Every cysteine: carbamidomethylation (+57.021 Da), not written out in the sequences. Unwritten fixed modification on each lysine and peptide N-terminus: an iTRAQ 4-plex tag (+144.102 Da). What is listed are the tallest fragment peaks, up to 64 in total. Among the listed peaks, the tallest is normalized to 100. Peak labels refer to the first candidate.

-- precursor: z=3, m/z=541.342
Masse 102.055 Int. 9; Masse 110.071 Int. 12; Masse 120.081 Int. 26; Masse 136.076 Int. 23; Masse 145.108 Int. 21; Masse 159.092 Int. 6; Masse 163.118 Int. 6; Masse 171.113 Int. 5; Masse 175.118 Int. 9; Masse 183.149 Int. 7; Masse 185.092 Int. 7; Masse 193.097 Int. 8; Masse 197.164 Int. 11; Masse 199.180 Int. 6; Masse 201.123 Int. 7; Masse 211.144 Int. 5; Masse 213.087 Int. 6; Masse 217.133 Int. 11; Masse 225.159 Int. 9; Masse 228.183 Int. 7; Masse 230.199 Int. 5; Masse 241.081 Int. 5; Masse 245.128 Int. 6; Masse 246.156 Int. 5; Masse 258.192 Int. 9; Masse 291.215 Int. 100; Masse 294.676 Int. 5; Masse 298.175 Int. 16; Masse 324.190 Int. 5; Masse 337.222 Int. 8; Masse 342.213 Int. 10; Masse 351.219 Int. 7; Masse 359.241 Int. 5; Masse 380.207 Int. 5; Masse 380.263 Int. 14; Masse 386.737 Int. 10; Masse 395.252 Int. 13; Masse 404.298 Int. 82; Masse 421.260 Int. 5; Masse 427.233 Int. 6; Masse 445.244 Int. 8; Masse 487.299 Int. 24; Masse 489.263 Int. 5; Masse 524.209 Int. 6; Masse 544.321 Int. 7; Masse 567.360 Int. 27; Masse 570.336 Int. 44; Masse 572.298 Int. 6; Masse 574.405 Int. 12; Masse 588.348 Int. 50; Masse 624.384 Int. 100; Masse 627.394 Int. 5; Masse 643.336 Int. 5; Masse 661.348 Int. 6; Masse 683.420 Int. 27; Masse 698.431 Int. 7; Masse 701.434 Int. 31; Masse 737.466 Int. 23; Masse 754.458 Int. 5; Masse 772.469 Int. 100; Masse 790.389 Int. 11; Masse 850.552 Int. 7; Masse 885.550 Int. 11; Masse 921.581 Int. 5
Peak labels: 291.215 y1, 404.298 y2, 567.360 y3, 624.384 y4, 737.466 y5, 850.552 y6, 921.581 y7, 246.156 b1, 359.241 b2, 487.299 b3, 588.348 b4, 701.434 b5, 772.469 b6, 885.550 b7, 570.336 b4-H2O, 683.420 b5-H2O, 754.458 b6-H2O, 171.113 internal-LG, 136.076 Y immonium, 145.108 whole tag
Putative peptide: TLQTIALLGYLK (0.99)
Calculated monoisotopic mass: 1621.0058 Da | Share of listed intensity explained: 66% | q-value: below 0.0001 | Precursor neutral mass: 1621.004 Da | Order taken from the database: none

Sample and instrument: Sample organism: Mus musculus. Sample conditions: material: sperm; itraq mix: Cmtm4 knockout and wild type. Digestion enzyme: trypsin. Measured on Q Exactive.